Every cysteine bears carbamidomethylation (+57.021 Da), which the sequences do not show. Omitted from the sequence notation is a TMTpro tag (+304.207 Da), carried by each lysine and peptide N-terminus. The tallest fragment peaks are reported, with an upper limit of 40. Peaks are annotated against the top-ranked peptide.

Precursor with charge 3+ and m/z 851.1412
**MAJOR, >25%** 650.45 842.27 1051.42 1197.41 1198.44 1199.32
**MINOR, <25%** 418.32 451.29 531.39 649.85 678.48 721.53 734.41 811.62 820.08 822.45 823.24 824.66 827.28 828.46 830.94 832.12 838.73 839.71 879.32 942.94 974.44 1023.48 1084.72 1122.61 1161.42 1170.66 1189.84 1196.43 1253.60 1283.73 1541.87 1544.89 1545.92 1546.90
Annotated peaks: {"y1 +K": 451.29, "y4 +SNK": 1084.72, "y5 +I": 1197.41, "y6^2+ +T": 649.85, "y8 +MD": 1544.89, "b8": 1253.60, "b13^2+": 1051.42, "b4 or b10^2+": 734.41}
Rank 1: GICVICMDTISNKK
Estimated probability: 90%
Modified residues: only the fixed ones | Formula: C91[13C]21H194N22[15N]6O31S3 | Precursor error: -5.3 ppm | Intensity explained: 23% | Bonds covered: 5 of 13 | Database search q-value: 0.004 | Order not fixed by the main ion series: G1-C6, M7-D8, S11-K13

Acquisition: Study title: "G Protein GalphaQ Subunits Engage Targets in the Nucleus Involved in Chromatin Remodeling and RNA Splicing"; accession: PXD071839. The sample was taken from Homo sapiens. The sample: strain: HEK293A; material: cells; extract: streptavidin pulldown of biotinylated proteins; multiplexed conditions: Galphaq(Q209L)-TurboID, Galphaq(wild type)-TurboID, TurboID-CaaX control. The peptides result from digestion with trypsin. Recorded with CID fragmentation (instrument: Orbitrap Fusion). Fragment m/z values are accurate only to about 0.5.